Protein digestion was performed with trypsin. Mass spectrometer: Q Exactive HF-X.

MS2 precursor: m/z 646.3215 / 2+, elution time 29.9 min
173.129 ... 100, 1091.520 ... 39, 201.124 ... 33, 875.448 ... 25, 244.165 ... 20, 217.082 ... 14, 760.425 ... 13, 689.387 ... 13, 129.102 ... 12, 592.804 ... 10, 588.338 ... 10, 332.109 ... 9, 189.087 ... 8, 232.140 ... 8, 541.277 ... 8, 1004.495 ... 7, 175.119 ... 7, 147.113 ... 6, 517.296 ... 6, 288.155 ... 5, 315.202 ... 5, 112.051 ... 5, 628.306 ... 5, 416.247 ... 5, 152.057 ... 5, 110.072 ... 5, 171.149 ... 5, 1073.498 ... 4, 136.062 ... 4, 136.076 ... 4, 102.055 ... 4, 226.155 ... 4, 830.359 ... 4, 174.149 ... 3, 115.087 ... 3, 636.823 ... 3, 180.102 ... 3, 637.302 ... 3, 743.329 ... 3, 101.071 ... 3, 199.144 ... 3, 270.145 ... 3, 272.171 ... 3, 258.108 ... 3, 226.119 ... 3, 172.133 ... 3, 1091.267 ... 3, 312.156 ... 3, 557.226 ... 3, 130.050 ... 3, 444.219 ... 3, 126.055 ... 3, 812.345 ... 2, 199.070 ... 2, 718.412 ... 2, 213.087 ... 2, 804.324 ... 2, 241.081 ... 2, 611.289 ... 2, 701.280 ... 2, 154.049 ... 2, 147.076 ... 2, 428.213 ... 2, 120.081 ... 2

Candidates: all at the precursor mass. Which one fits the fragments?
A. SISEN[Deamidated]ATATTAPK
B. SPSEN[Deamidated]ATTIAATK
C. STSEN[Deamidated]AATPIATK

A - SISEN[Deamidated]ATATTAPK.

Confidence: high, 99%
Peak assignments: 173.129 (a2); 1091.520 (y11); 201.124 (b2); 875.448 (y9); 244.165 (y2); 217.082 (internal SE); 760.425 (y8); 689.387 (y7); 129.102 (y1-H2O); 588.338 (y6); 332.109 (internal SEN[Deamidated]); 189.087 (internal SE-CO); 1004.495 (y10); 147.113 (y1); 517.296 (y5); 288.155 (b3); 315.202 (y3); 416.247 (y4); 1073.498 (y11-H2O); 102.055 (imm. E); 226.155 (y2-H2O); 270.145 (b3-H2O); 199.070 (internal SE-H2O)